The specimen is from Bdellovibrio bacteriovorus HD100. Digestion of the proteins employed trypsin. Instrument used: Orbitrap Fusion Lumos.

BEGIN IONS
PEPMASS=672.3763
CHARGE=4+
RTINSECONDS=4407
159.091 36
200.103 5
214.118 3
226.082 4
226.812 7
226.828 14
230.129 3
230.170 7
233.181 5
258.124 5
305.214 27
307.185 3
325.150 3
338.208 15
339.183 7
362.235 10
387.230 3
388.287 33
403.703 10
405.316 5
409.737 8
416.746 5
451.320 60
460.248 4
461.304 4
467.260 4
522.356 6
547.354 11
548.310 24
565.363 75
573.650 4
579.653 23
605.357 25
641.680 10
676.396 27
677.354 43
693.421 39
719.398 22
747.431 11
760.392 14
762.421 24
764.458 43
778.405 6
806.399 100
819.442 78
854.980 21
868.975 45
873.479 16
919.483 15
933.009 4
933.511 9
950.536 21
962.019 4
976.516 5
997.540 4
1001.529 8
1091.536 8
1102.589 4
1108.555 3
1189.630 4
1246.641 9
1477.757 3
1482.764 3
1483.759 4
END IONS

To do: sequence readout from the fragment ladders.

Neutral mass 2685.476 Da (precursor m/z 672.3763, 4+).

y fragments, read from the C-terminus, starting with one water and one proton (19.018):
y1 451.320: +432.302 = K(+304.21)
y2 565.363: +114.043 = N
y3 693.421: +128.058 = Q
y4 764.458: +71.037 = A
y5 950.536: +186.078 = W
From the final y ion to the whole peptide (MH+): 1735.95 = an unassigned stretch

Beginning at a proton (1.007), read the b ions from the N-terminus:
b1 362.235: +361.228 = G with the terminal +304.21
b2 548.310: +186.075 = W
b3 677.354: +129.044 = E
b4 806.399: +129.045 = E
b5 919.483: +113.084 = L/I
b7 1091.536: +172.053 = a gap (could be D + G, in either order)

Given the precursor mass, the b ion at 1091.536 and the y ion at 950.536 break bonds that are 645.42 apart: an unassigned stretch

Reading, N- to C-terminus: [+304.2071]-GWEEL<gap 172.053><gap 645.42>WAQNK[+304.2071] (unresolved stretches are given as masses). Any L could be I.

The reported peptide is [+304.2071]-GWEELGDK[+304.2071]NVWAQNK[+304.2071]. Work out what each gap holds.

The gap of 172.053 is GD, calculated 172.048.
The gap of 645.42 is K[+304.2071]NV, calculated 645.413.
Its calculated mass is 2685.470 Da, and the precursor gives 2685.476.

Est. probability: 0.99
Marked peaks: {"159.091": "immonium W", "200.103": "int. AQ", "214.118": "int. NV", "230.129": "int. WA-28", "258.124": "int. WA", "305.214": "cleaved tag", "362.235": "b1", "451.320": "y1", "467.260": "y5-17^2", "547.354": "y2-18", "548.310": "b2", "565.363": "y2", "605.357": "int. GDK[+304.2071]", "676.396": "y3-17", "677.354": "b3", "693.421": "y3", "719.398": "int. GDK[+304.2071]N", "747.431": "y4-17", "762.421": "b8^2", "764.458": "y4", "778.405": "a4", "806.399": "b4", "819.442": "b9^2", "868.975": "b10^2", "919.483": "b5", "933.511": "y5-17", "950.536": "y5", "962.019": "b11^2", "997.540": "b12^2", "1091.536": "b7"}